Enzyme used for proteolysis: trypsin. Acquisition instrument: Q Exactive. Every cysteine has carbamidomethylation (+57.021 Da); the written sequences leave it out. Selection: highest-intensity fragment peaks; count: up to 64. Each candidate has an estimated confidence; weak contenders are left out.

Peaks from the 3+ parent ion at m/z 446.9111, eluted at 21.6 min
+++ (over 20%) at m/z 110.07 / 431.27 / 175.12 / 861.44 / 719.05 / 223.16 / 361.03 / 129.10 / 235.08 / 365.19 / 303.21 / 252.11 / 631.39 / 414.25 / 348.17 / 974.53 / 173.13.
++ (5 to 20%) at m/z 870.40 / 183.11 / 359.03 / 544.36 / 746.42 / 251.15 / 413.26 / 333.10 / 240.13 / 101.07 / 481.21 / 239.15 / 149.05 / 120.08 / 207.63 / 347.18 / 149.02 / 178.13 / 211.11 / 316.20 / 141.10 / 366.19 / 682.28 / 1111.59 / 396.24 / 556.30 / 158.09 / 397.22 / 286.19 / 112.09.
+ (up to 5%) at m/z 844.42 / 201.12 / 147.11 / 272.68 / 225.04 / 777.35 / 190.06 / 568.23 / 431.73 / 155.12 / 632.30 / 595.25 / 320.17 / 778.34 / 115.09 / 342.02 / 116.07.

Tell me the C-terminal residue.
Arginine (R)

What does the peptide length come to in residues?
The peptide has 11 residues.

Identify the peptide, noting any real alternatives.
LNHIDDSIQKR
Confidence: near certain, 99%

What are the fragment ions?
175.12 (y1), 303.21 (y2), 431.27 (y3), 544.36 (y4), 272.68 (y4^2), 631.39 (y5), 316.20 (y5^2), 746.42 (y6), 861.44 (y7), 974.53 (y8), 1111.59 (y9), 556.30 (y9^2), 365.19 (b3), 158.09 (y1-NH3), 286.19 (y2-NH3), 413.26 (y3-H2O), 414.25 (y3-NH3), 207.63 (y3-NH3^2), 844.42 (y7-NH3), 211.11 (b2-NH3), 347.18 (b3-H2O), 348.17 (b3-NH3), 777.35 (b7-H2O), 778.34 (b7-NH3), 173.13 (internal SI-CO), 183.11 (internal SI-H2O), 201.12 (internal SI), 223.16 (internal HI-CO), 251.15 (internal HI), 252.11 (internal NH), 481.21 (internal HIDD), 101.07 (Q immonium), 110.07 (H immonium), 112.09 (R-NH3 immonium)

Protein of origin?
DegT/DnrJ/EryC1/StrS family aminotransferase (FUT82_08610, A0AAE6IU98, Treponema phagedenis), residues 247 to 257; the same sequence is also encoded elsewhere (other genes: 1).

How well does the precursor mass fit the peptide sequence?
That is an error of +4.7 ppm, since the calculated m/z is 446.9090.

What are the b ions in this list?
b3.

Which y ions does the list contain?
y1, y2, y3, y4, y5, y6, y7, y8 and y9.